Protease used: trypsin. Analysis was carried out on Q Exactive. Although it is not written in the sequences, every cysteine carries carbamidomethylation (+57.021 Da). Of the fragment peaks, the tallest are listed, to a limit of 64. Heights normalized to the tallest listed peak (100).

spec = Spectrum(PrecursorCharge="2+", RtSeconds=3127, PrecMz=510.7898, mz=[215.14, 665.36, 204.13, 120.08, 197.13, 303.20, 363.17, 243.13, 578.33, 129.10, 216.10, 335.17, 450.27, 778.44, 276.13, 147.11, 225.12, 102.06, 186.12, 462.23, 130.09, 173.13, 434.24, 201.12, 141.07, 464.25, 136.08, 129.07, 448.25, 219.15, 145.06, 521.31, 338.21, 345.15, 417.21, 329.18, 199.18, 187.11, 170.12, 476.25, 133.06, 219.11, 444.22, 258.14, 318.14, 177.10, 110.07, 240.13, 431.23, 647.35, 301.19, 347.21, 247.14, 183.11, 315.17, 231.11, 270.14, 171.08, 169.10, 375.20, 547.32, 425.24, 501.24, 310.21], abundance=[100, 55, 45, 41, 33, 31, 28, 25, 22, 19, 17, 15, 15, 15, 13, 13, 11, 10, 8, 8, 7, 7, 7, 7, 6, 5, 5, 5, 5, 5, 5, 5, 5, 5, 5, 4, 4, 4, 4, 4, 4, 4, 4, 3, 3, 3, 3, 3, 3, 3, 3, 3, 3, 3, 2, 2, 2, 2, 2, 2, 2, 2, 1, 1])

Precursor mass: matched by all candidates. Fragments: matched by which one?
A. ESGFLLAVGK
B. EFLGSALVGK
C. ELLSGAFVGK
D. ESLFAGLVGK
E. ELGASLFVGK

C, peptide ELLSGAFVGK. Per candidate, the matched b and y ions number 4 for A, 3 for B, 9 for C, 3 for D and 6 for E.

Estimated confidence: 99%
Peak identities: 102.06 is a1; 120.08 is imm F; 129.07 is GA internal; 129.10 is y1-H2O; 130.09 is y1-NH3; 145.06 is SG internal; 147.11 is y1; 173.13 is LS-CO internal; 183.11 is LS-H2O internal; 186.12 is y2-H2O; 187.11 is y2-NH3; 201.12 is LS internal; 204.13 is y2; 215.14 is a2; 216.10 is SGA internal; 219.11 is AF internal; 219.15 is FV-CO internal; 225.12 is b2-H2O; 240.13 is LSG-H2O internal; 243.13 is b2; 247.14 is FV internal; 258.14 is LSG internal; 276.13 is GAF internal; 303.20 is y3; 329.18 is LSGA internal; 338.21 is b3-H2O; 363.17 is SGAF internal; 375.20 is GAFV internal; 425.24 is b4-H2O; 450.27 is y4; 521.31 is y5; 578.33 is y6; 647.35 is y7-H2O; 665.36 is y7; 778.44 is y8